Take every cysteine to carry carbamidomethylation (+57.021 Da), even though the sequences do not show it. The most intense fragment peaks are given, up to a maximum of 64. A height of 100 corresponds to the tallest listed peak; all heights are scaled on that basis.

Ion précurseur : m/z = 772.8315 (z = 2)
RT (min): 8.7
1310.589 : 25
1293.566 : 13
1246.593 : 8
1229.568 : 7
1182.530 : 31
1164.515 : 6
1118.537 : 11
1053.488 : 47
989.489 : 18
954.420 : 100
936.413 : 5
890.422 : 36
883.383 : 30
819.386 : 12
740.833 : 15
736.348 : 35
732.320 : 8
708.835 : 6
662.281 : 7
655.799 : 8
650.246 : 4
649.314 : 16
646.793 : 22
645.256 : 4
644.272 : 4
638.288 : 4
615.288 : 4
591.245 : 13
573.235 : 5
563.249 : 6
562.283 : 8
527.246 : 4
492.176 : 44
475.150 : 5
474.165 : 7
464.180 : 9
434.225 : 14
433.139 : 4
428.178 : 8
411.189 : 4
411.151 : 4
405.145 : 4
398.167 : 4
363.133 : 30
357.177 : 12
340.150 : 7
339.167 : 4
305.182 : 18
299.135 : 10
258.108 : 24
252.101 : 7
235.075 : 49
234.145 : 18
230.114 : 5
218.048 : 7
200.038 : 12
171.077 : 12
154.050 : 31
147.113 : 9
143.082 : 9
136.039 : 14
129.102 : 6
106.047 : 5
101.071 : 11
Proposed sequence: SM[Oxidation]QEVAM[Oxidation]SSQEASK
Probability correct: 99%
PTMs: oxidation on M2 and oxidation on M7
Theoretical neutral mass: 1543.6494 Da
Precursor error: -0.6 ppm
Neutral mass: 1543.648 Da
Order not shown by the fragments: S1-M2
Interpreted peaks: y_9 at 954.420; b_2 at 235.075; y_10 at 1053.488; b_4 at 492.176; y_9-CH4SO at 890.422; y_7 at 736.348; y_11 at 1182.530; y_8 at 883.383; b_3 at 363.133; y_12 at 1310.589; internal QE at 258.108; y_12-H2O²⁺ at 646.793; y_3 at 305.182; y_10-CH4SO at 989.489; y_2 at 234.145; y_6 at 649.314; precursor-CH4SO²⁺ at 740.833; y_4 at 434.225; b_5 at 591.245; y_12-NH3 at 1293.566; internal QEV at 357.177; y_8-CH4SO at 819.386; b_2-CH4SO at 171.077; y_11-CH4SO at 1118.537; imm Q at 101.071; b_3-CH4SO at 299.135; y_1 at 147.113; a_4 at 464.180; y_12²⁺ at 655.799; y_12-CH4SO at 1246.593; y_5 at 562.283; b_4-CH4SO at 428.178; b_4-H2O at 474.165; b_6 at 662.281; y_1-H2O at 129.102; a_5 at 563.249; y_11-H2O at 1164.515; b_4-NH3 at 475.150; y_9-H2O at 936.413; b_5-H2O at 573.235; internal QE-CO at 230.114; b_6-H2O at 644.272; b_6-NH3 at 645.256; internal M[Oxidation]QE at 405.145; y_10²⁺ at 527.246; internal QEV-H2O at 339.167

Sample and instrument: Proteins were proteolysed with trypsin. Acquisition: HCD on Orbitrap Exploris 480.